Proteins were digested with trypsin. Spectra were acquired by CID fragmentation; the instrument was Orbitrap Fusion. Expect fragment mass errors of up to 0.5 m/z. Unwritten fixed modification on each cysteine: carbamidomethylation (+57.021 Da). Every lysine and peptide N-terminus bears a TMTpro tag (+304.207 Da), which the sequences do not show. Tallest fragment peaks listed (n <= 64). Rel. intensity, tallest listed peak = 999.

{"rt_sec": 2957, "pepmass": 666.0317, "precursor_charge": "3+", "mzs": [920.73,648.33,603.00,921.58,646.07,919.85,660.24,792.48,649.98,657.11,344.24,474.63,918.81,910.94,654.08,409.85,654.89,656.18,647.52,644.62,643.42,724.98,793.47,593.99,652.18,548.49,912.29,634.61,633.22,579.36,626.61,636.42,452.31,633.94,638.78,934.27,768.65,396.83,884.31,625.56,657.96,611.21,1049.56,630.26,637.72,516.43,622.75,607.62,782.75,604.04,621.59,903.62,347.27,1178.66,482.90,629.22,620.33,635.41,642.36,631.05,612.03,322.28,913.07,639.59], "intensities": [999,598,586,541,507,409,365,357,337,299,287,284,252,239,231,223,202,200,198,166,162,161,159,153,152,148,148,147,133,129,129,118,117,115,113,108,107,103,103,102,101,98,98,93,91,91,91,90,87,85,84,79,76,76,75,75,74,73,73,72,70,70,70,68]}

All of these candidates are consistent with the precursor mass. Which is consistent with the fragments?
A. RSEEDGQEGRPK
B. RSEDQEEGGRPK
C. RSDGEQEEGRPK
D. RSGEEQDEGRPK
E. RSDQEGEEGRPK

B
Matches (b and y ions) = 5 for A, 12 for B, 4 for C, 3 for D and 5 for E.

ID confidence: fairly high, 95%
Explained peaks: y5++ at 409.85, y6++ at 474.63, y2 or b2 at 548.49, y8++ at 603.00, y10++ or b10++ at 724.98, y11++ at 768.65, b4 at 792.48, b4 M+1 at 793.47, b5-NH3 at 903.62, b6 at 1049.56, b7 at 1178.66